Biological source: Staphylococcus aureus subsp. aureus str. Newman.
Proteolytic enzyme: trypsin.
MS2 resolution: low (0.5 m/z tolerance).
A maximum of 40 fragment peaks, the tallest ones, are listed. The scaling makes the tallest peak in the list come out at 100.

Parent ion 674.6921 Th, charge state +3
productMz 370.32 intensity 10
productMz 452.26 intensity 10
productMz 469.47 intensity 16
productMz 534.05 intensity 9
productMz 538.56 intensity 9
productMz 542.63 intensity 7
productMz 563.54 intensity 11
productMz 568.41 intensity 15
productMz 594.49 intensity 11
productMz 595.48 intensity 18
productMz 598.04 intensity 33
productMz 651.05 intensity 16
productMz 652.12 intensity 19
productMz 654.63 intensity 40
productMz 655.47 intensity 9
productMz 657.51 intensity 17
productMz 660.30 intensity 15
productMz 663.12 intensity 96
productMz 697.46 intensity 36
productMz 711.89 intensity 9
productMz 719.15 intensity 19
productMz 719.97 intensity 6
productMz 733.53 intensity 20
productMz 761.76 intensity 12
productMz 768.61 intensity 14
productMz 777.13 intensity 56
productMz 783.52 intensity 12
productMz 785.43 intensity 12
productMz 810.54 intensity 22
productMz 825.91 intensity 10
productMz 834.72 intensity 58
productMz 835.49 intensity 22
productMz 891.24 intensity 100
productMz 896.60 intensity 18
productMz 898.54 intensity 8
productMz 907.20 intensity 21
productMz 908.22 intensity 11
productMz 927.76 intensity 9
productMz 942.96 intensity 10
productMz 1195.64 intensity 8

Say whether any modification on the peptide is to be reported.
Yes, a heavy SILAC label on R17.

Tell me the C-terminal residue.
Arginine, written R.

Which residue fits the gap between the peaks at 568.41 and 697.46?
A gap of 129.05 fits glutamate (E), residue mass 129.04.

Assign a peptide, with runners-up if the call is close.
QIIDSYLNHQIEVVANR(+10) - 99%

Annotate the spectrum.
y3 370.32, b4-H2O or y4-NH3 452.26, y4 469.47, b9-H2O++ 534.05, y9++ 538.56, b9++ 542.63, y5 568.41, y15+++ 594.49, y10++ 595.48, b10-H2O++ 598.04, y11++ 652.12, b11-H2O++ 654.63, b11++ 663.12, y6 697.46, b12-H2O++ 719.15, y12++ 733.53, y13++ 777.13, y7 810.54, y14++ 834.72, y15++ 891.24, b10-NH3 1195.64

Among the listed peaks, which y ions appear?
y3, y4, y5, y6, y7, y9, y10, y11, y12, y13, y14 and y15.

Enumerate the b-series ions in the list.
b9 and b11.